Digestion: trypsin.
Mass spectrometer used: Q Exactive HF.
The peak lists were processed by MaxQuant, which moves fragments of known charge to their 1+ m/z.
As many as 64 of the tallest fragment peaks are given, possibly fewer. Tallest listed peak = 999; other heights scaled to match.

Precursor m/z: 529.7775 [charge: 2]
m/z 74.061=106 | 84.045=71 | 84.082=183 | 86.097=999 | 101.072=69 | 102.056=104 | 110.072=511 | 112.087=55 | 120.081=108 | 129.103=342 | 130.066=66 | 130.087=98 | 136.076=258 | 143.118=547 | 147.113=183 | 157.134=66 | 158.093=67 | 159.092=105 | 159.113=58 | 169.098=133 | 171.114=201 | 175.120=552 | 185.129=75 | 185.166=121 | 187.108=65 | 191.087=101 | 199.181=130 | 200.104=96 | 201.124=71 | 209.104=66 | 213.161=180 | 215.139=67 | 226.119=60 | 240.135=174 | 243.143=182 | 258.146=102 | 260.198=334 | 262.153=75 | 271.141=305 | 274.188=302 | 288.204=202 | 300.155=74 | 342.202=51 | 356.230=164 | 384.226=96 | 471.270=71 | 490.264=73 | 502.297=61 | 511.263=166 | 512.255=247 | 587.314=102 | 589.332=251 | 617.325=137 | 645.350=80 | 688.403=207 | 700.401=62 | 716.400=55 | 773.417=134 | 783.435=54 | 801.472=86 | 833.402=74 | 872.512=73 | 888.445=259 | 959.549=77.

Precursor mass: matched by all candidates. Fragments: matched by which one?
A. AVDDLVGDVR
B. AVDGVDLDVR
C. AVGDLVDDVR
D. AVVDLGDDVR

B, sequence AVDGVDLDVR. b and y ions matched: 5 for A, 8 for B, 5 for C and 4 for D.

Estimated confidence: 0.99
Fragment assignments:
imm. L/I 86.10
imm. R-NH3 112.09
a_2 143.12
y_1-NH3 158.09
b_2 171.11
y_1 175.12
a_3 258.15
y_2 274.19
y_4 502.30
y_5 617.33
y_6 716.40
y_7 773.42
y_8 888.45